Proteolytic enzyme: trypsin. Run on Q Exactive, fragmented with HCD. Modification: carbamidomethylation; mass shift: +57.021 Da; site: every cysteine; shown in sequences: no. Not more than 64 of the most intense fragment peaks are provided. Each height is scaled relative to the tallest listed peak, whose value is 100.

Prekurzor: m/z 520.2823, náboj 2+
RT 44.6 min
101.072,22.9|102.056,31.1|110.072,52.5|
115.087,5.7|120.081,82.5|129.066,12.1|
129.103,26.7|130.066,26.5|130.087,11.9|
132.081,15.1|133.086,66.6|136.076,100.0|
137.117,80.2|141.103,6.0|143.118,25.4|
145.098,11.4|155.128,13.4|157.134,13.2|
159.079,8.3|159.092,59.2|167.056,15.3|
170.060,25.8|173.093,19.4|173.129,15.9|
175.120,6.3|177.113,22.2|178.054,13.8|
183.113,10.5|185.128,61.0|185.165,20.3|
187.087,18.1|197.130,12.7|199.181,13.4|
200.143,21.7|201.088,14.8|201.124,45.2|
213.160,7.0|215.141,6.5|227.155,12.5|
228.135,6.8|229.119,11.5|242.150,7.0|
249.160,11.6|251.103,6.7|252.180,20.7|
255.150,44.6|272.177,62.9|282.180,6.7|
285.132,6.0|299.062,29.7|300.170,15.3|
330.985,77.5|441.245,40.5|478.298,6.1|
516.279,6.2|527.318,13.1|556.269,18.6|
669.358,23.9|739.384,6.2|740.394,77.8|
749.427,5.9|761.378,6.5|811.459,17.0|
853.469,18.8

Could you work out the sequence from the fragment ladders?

A neutral mass of 1038.550 Da follows from the precursor at m/z 520.2823 with charge 2+.

Stepping through the y ions from the C-terminus, beginning from water plus a proton (19.018):
y1 185.128: +166.110 = R(+10.01)
y ion 441.245: +256.117 = possibly Q + Q
y ion 556.269: +115.024 = D
y ion 669.358: +113.089 = L/I
y ion 740.394: +71.036 = A
y ion 853.469: +113.075 = L/I
From the last y ion to the whole peptide (MH+): 186.09 = W

Putting the steps together: WLALD(256.117 Da)R(+10). This is not a full sequence. L is written for L/I.

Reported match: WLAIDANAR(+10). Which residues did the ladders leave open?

256.117 Da is ANA, whose residues add up to 256.117.
Its calculated mass is 1038.549 Da, and the precursor gives 1038.550.

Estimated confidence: firm, 99%
Fragment assignments: [(159.092, "W immonium"), (185.128, "y1"), (272.177, "a2"), (300.170, "b2"), (441.245, "y4"), (556.269, "y5"), (669.358, "y6"), (740.394, "y7"), (853.469, "y8")]